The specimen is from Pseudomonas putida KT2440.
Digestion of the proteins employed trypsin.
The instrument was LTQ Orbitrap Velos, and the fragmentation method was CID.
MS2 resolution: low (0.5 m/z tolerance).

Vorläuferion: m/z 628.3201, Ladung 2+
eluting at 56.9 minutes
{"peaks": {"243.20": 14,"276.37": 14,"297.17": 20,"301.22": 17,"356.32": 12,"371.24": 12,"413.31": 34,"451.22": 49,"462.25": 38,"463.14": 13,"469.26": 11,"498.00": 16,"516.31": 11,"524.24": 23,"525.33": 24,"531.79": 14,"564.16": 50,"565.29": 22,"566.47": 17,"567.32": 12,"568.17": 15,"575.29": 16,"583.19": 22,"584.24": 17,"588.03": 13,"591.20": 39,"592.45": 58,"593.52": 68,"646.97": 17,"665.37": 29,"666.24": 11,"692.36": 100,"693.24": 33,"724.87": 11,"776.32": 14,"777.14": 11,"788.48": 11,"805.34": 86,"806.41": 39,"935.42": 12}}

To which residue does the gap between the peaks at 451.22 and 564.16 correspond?
The gap is 112.94, which matches leucine or isoleucine (L/I), residue mass 113.08.

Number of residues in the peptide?
Its length is 11 residues.

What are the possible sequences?
(pyro)-QPLELTESVEK - 99%

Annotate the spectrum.
462.25 y4
591.20 y5
692.36 y6
805.34 y7
524.24 y9^2
451.22 b4
564.16 b5
665.37 b6
776.32 b7-18
463.14 y4+i
565.29 b5+i
666.24 b6+i
693.24 y6+i
806.41 y7+i

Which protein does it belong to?
Small ribosomal subunit protein uS9 (rpsI, Q88N96), residues 50 to 60.